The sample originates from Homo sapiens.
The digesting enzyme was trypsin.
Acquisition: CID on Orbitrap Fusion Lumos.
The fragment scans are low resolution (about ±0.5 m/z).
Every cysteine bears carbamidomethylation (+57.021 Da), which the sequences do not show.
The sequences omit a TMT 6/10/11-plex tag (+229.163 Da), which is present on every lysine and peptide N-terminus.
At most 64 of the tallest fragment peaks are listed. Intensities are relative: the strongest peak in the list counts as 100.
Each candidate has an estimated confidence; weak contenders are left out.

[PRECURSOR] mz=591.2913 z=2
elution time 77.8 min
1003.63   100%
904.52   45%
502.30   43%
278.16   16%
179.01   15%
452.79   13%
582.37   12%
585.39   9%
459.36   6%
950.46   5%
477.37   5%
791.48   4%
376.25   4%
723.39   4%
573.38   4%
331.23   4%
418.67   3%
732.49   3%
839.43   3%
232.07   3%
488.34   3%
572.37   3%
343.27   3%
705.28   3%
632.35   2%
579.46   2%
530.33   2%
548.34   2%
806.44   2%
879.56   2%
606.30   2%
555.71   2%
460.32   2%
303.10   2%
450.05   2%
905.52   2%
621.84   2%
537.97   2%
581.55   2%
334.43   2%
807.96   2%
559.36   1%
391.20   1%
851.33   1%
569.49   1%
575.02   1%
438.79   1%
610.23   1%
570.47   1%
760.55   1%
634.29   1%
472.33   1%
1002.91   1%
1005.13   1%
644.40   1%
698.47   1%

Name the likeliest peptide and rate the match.
IEGDM[Oxidation]IVC
Confidence: firm, 99%

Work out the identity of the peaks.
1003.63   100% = b7
904.52   45% = b6
502.30   43% = ?
278.16   16% = y2
179.01   15% = y1
452.79   13% = ?
582.37   12% = precursor-H2O++
585.39   9% = ?
459.36   6% = ?
950.46   5% = ?
477.37   5% = ?
791.48   4% = b5
376.25   4% = ?
723.39   4% = ?
573.38   4% = ?
331.23   4% = ?
418.67   3% = ?
732.49   3% = ?
839.43   3% = y7
232.07   3% = ?
488.34   3% = ?
572.37   3% = ?
343.27   3% = b1
705.28   3% = ?
632.35   2% = ?
579.46   2% = ?
530.33   2% = ?
548.34   2% = ?
806.44   2% = ?
879.56   2% = ?
606.30   2% = ?
555.71   2% = ?
460.32   2% = ?
303.10   2% = ?
450.05   2% = ?
905.52   2% = b6 iso1
621.84   2% = ?
537.97   2% = ?
581.55   2% = ?
334.43   2% = ?
807.96   2% = ?
559.36   1% = ?
391.20   1% = ?
851.33   1% = ?
569.49   1% = ?
575.02   1% = ?
438.79   1% = ?
610.23   1% = ?
570.47   1% = ?
760.55   1% = ?
634.29   1% = ?
472.33   1% = ?
1002.91   1% = ?
1005.13   1% = ?
644.40   1% = ?
698.47   1% = ?